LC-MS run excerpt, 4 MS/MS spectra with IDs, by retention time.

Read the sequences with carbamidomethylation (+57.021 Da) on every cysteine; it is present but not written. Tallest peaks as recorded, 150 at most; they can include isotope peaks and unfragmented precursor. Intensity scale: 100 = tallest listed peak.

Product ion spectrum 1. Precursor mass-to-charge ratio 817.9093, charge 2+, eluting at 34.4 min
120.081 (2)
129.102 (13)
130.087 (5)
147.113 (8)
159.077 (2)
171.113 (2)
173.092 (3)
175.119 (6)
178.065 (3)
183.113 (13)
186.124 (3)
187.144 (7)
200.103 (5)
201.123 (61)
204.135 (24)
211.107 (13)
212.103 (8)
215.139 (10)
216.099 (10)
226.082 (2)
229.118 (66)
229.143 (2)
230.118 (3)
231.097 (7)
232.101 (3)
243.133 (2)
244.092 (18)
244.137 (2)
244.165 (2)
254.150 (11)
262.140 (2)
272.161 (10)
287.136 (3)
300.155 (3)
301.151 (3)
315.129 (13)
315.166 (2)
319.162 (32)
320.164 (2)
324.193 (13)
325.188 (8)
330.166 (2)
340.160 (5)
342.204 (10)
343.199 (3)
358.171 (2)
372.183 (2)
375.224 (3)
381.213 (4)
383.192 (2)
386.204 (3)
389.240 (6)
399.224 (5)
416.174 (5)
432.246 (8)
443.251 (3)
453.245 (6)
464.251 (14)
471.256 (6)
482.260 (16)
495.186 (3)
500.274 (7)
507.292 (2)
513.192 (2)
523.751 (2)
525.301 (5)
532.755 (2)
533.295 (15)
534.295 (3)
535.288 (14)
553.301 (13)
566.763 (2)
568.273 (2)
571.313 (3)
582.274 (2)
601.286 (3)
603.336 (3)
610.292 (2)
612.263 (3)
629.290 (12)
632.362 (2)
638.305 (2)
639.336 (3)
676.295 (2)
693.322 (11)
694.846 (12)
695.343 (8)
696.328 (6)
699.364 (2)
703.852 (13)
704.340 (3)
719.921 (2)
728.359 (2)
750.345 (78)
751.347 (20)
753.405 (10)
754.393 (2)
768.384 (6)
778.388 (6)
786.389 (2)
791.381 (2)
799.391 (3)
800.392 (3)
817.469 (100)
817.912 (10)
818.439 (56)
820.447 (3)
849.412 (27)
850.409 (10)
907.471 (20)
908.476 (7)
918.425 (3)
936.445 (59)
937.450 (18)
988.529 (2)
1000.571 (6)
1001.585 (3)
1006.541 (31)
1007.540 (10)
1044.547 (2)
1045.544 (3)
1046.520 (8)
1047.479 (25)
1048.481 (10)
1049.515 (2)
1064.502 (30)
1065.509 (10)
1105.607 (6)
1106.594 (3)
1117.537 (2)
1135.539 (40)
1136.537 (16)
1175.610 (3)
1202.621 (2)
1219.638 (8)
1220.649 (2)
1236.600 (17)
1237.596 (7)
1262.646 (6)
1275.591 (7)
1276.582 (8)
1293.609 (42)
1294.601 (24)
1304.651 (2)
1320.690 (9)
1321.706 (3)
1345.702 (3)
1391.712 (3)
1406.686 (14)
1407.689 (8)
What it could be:
1. EVLGTAQSVGCTIDGK (confidence 99%)
Precursor neutral mass: 1633.804 Da
Residues whose order the peaks leave open: E1-V2
Ions assigned:
ion	m/z
y1-H2O	129.10
y1-NH3	130.09
y1	147.11
int GT	159.08
int LG	171.11
int TA	173.09
y2-H2O	186.12
int TI-CO	187.14
int AQ	200.10
a2	201.12
y2	204.14
b2-H2O	211.11
int TI	215.14
int QS	216.10
b2	229.12
int LGT-H2O	254.15
int LGT	272.16
int AQS	287.14
y3-H2O	301.15
int QSV	315.17
y3	319.16
y3+i	320.16
b3-H2O	324.19
int TID	330.17
b3	342.20
int LGTA	343.20
int GTAQ	358.17
b4-H2O	381.21
int AQSV	386.20
b4	399.22
y4	432.25
b5-H2O	482.26
b5	500.27
y10-H2O²⁺	523.75
y10²⁺	532.76
y5	533.30
y5+i	534.30
b6-H2O	553.30
y11²⁺	568.27
b6	571.31
y12-NH3²⁺	610.29
y13-H2O²⁺	638.31
y6-NH3	676.30
y6	693.32
y14-H2O²⁺	694.85
y14-H2O²⁺+i	695.34
b7	699.36
y14²⁺	703.85
y7	750.35
y7+i	751.35
b8-H2O	768.38
b8	786.39
parent²⁺	817.91
y8	849.41
y8+i	850.41
y9-H2O	918.43
y9	936.45
y9+i	937.45
y10-NH3	1047.48
y10-NH3+i	1048.48
y10	1064.50
y10+i	1065.51
y11-H2O	1117.54
y11	1135.54
y11+i	1136.54
y12	1236.60
y12+i	1237.60
y13-H2O	1275.59
y13-NH3	1276.58
y13	1293.61
y13+i	1294.60
y14	1406.69
y14+i	1407.69

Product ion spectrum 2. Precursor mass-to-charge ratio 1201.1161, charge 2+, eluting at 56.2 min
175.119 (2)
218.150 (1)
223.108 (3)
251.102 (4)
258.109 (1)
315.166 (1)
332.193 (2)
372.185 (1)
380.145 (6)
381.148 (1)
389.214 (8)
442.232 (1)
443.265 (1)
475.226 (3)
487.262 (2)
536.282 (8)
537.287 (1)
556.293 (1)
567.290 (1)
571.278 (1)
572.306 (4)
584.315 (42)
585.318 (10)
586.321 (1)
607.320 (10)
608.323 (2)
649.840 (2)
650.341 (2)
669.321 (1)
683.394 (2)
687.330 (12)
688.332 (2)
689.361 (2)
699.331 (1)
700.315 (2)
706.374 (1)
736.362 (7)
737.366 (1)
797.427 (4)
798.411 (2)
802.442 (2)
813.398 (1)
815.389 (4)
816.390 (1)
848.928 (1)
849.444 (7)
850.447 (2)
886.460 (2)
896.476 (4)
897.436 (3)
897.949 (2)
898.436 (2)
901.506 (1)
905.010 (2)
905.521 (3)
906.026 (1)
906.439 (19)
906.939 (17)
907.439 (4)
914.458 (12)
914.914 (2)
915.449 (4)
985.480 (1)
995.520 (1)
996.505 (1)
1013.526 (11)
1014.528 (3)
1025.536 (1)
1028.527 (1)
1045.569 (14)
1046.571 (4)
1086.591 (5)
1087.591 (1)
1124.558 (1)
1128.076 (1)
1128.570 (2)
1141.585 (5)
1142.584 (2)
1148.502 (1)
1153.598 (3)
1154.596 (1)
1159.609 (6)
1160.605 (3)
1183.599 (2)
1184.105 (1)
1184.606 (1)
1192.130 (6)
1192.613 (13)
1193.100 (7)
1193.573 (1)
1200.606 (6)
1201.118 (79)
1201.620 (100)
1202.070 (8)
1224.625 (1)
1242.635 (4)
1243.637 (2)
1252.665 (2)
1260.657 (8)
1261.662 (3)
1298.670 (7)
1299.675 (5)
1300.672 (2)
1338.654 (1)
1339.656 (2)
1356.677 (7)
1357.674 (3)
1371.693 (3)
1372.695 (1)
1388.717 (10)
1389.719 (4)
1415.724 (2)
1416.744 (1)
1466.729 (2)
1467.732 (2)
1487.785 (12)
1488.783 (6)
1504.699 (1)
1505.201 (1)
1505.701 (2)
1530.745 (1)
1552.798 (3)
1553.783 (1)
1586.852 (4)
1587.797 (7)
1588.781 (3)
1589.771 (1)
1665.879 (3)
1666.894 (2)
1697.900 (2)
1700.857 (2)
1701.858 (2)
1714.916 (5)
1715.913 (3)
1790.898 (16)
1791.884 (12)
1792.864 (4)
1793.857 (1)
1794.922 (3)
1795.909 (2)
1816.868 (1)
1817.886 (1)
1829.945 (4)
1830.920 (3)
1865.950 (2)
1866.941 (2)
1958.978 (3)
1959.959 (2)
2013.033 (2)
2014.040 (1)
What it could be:
1. KSNLEDQVVQTNPVLEAFGNAK (confidence 90%)
Precursor neutral mass: 2400.218 Da
Residues whose order the peaks leave open: K1-L4, P13-V14
Ions assigned:
ion	m/z
y2	218.15
y3-NH3	315.17
y3	332.19
y4-NH3	372.19
y4	389.21
b4	443.27
y5	536.28
y5+i	537.29
b5	572.31
y6	607.32
y6+i	608.32
b6-H2O	669.32
b6	687.33
b6+i	688.33
y7	736.36
y7+i	737.37
b7	815.39
b7+i	816.39
y8	849.44
y8+i	850.45
a8	886.46
b8-NH3	897.44
b8-NH3+i	898.44
b8	914.46
b9-H2O	995.52
b9-NH3	996.51
b9	1013.53
b9+i	1014.53
y10	1045.57
y10+i	1046.57
b10-NH3	1124.56
b21²⁺	1128.08
b21²⁺+i	1128.57
b10	1141.59
b10+i	1142.58
y11	1159.61
y11+i	1160.61
parent-NH3²⁺	1192.61
parent²⁺	1201.12
parent²⁺+i	1201.62
b11-H2O	1224.63
b11	1242.64
b11+i	1243.64
y12	1260.66
y12+i	1261.66
b12-H2O	1338.65
b12-NH3	1339.66
b12	1356.68
b12+i	1357.67
y13-NH3	1371.69
y13-NH3+i	1372.70
y13	1388.72
y13+i	1389.72
y14	1487.79
y14+i	1488.78
b14	1552.80
y15	1586.85
b15	1665.88
b15+i	1666.89
y16-NH3	1697.90
y16	1714.92
y16+i	1715.91
b16	1794.92
y17	1829.95
b17	1865.95
b17+i	1866.94
y18	1958.98
b18	2013.03
b18+i	2014.04
Another precursor seems to contribute: ALQEEELGDYVQEVNVPPQSR [z=2] - y1 175.12, b4 442.23, y4 487.26, y5 584.32, b6 700.32, y7 797.43, b7 813.40, y9 1025.54, y10 1153.60, y11 1252.67, y12 1415.72, y13 1530.75, y15 1700.86, b16 1816.87

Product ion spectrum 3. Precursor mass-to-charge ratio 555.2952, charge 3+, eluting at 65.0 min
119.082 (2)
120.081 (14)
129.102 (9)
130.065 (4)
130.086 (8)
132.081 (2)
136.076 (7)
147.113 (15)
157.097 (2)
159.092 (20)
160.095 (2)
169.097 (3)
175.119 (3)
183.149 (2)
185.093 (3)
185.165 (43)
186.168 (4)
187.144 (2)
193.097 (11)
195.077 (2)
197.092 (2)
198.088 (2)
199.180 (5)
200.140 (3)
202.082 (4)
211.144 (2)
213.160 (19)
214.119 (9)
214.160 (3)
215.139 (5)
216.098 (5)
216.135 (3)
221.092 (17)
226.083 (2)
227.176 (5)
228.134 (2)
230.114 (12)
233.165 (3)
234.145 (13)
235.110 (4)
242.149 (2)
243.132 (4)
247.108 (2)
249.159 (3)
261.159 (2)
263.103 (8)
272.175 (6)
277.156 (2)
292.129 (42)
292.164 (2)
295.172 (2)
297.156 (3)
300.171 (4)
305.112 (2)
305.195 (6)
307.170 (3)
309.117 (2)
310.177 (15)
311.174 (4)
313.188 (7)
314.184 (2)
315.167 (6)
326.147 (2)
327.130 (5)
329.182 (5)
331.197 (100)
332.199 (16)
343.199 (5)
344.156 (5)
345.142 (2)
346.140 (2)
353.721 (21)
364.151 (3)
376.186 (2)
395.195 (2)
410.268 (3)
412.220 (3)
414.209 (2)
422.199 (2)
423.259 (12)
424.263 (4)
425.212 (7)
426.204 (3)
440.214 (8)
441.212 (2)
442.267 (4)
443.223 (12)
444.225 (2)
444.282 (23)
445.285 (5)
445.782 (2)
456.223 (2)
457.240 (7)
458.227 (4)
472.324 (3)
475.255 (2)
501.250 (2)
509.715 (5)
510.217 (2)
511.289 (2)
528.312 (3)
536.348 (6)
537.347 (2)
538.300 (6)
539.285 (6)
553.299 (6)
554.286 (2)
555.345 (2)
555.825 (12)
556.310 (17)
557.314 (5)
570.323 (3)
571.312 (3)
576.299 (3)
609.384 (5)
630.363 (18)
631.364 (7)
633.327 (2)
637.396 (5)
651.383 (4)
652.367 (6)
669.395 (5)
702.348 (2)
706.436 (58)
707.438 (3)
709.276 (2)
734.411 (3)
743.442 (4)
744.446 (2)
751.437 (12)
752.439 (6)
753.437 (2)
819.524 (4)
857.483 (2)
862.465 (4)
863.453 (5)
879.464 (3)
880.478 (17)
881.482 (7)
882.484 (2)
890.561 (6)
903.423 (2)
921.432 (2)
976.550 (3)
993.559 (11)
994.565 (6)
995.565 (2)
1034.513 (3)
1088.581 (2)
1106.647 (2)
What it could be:
1. VIFDTGSSNLWIPSK (confidence 99%)
Precursor neutral mass: 1662.864 Da
Residues whose order the peaks leave open: V1-I2, F3-D4
Ions assigned:
ion	m/z
imm(F)	120.08
y1-H2O	129.10
y1-NH3	130.09
y1	147.11
y3-H2O²⁺	157.10
imm(W)	159.09
imm(W)+i	160.10
a2	185.17
a2+i	186.17
b2	213.16
y2-H2O	216.14
y2	234.15
int SNL-H2O	297.16
y5-NH3²⁺	307.17
y3-H2O	313.19
int SNL	315.17
y3	331.20
y3+i	332.20
int FDT-H2O	346.14
int FDT	364.15
int IFD	376.19
y4	444.28
y4+i	445.29
b4-H2O	457.24
b4	475.26
int SNLW	501.25
b5	576.30
y5	630.36
y5+i	631.36
b6	633.33
b7-H2O	702.35
y6	743.44
y6+i	744.45
y7	857.48
b9-H2O	903.42
b9	921.43
b10	1034.51
y10	1088.58

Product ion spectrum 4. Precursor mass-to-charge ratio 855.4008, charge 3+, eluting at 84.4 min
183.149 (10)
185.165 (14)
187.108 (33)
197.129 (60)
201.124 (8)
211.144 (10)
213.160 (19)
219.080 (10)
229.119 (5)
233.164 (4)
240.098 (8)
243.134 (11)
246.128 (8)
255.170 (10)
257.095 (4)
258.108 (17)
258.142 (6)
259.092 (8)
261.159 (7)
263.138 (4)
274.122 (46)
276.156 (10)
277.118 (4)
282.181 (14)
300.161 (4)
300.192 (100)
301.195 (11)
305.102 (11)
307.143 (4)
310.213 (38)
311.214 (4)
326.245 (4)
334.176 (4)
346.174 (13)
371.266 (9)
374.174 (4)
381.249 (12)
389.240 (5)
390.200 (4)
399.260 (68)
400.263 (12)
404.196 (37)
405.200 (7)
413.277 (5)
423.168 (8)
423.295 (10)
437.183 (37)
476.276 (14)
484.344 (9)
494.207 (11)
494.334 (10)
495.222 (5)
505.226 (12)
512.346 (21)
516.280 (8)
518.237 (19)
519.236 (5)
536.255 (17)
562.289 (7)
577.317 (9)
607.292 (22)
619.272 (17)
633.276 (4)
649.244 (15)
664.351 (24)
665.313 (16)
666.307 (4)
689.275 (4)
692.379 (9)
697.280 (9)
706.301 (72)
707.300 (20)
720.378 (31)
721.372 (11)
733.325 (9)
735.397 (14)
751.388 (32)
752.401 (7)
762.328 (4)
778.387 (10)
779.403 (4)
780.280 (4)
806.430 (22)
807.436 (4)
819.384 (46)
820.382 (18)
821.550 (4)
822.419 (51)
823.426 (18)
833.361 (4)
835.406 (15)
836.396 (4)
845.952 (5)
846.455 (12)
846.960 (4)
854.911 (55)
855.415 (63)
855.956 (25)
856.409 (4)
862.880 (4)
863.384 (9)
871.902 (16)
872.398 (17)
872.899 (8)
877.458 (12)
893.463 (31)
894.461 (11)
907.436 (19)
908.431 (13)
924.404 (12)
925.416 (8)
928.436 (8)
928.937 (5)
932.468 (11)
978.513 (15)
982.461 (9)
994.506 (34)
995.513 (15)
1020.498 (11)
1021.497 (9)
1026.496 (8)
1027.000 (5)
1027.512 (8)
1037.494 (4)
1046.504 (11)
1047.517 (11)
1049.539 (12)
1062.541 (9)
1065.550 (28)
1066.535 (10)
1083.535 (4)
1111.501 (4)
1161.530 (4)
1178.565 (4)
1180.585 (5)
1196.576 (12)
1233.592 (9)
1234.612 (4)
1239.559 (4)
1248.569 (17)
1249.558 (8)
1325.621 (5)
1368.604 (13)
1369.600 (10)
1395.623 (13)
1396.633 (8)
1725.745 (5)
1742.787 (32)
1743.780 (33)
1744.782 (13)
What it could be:
1. LCYVALDFEQEMATAASSTSLEK (confidence 98%)
Precursor neutral mass: 2563.181 Da
Residues whose order the peaks leave open: L1-C2, E22-K23
Ions assigned:
ion	m/z
a2	246.13
y2-H2O	258.14
b2	274.12
y2	276.16
int YVA	334.18
y3	389.24
int CYV	423.17
b3	437.18
y4	476.28
int CYVA	494.21
int LDFE	505.23
b4-H2O	518.24
b4-H2O+i	519.24
b4	536.26
y5	577.32
b5	607.29
y6	664.35
a6	692.38
b6	720.38
y7	751.39
y8	822.42
y8+i	823.43
b7	835.41
y9	893.46
y9+i	894.46
b8	982.46
y10	994.51
y10+i	995.51
y11	1065.55
b9	1111.50
y12-H2O	1178.57
y12	1196.58
b10	1239.56
y13	1325.62
b11	1368.60
b11+i	1369.60
b15-NH3	1725.75
b15	1742.79
b15+i	1743.78
b15+2i	1744.78

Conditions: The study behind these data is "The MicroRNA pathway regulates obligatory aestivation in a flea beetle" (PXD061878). The specimen is from Psylliodes chrysocephalus. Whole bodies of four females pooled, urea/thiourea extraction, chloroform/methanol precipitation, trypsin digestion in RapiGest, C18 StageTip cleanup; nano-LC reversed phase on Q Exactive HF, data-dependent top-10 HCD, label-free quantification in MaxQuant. Experimental condition: material: whole body, adult females (pool of 4). The protease here was trypsin. MS2 fragmentation method: HCD.